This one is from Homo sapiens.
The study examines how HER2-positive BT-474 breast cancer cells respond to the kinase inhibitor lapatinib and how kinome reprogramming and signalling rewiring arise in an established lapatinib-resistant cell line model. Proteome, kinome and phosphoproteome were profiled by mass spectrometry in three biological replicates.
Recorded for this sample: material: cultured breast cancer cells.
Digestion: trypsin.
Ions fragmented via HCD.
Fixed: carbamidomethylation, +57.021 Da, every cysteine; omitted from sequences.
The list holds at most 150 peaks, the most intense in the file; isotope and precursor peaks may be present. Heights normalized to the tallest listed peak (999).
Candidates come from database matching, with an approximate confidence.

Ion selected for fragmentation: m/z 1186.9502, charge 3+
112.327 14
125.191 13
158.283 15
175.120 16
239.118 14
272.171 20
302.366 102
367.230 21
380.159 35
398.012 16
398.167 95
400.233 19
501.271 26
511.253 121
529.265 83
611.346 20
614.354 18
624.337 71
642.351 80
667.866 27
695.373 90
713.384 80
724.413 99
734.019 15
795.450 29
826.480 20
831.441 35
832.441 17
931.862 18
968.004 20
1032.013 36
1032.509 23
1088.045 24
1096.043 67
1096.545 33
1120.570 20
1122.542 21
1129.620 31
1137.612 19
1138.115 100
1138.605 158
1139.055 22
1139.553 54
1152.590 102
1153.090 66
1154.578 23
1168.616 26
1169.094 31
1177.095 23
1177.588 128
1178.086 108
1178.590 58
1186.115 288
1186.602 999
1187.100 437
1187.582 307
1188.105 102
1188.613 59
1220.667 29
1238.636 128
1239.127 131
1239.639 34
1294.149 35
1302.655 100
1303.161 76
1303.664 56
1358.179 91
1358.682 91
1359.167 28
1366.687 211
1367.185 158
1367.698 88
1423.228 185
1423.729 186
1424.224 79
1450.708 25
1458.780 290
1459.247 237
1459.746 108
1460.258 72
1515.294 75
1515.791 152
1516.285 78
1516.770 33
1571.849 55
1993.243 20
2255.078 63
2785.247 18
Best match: EAGSALLALQQTALQEDQENINPEKAAPVQQPR with an M+1 precursor
Assignment confidence: 90%
Could also be: none in contention
PTMs: none
Theoretical neutral mass: 3556.8122 Da
Bond coverage: 18 of 32
From protein: Cyclin-A2 (CCNA2, P20248)
Location: 13-45
Precursor neutral mass: 3557.829 Da (M+1 peak)
Ions assigned:
- 175.120: y1
- 272.171: y2
- 398.167: b5-18
- 400.233: y3
- 501.271: a6
- 511.253: b6-18
- 529.265: b6
- 614.354: a7
- 624.337: b7-18
- 642.351: b7
- 667.866: y12(2+)
- 695.373: b8-18
- 713.384: b8
- 724.413: y6
- 795.450: y7
- 826.480: b9
- 1032.013: y18(2+)
- 1032.509: y18(2+) isotope
- 1096.043: y19(2+)
- 1096.545: y19(2+) isotope
- 1152.590: y20(2+)
- 1153.090: y20(2+) isotope
- 1220.667: y11
- 1238.636: y22(2+)
- 1239.127: y22(2+) isotope
- 1239.639: y22(2+) 2nd isotope
- 1294.149: y23-17(2+)
- 1302.655: y23(2+)
- 1303.161: y23(2+) isotope
- 1303.664: y23(2+) 2nd isotope
- 1358.179: y24-17(2+)
- 1358.682: y24-17(2+) isotope
- 1366.687: y24(2+)
- 1367.185: y24(2+) isotope
- 1367.698: y24(2+) 2nd isotope
- 1423.228: y25(2+)
- 1423.729: y25(2+) isotope
- 1424.224: y25(2+) 2nd isotope
- 1515.294: y27(2+)
- 1515.791: b29(2+)
- 1516.285: b29(2+) isotope
- 1571.849: y28(2+)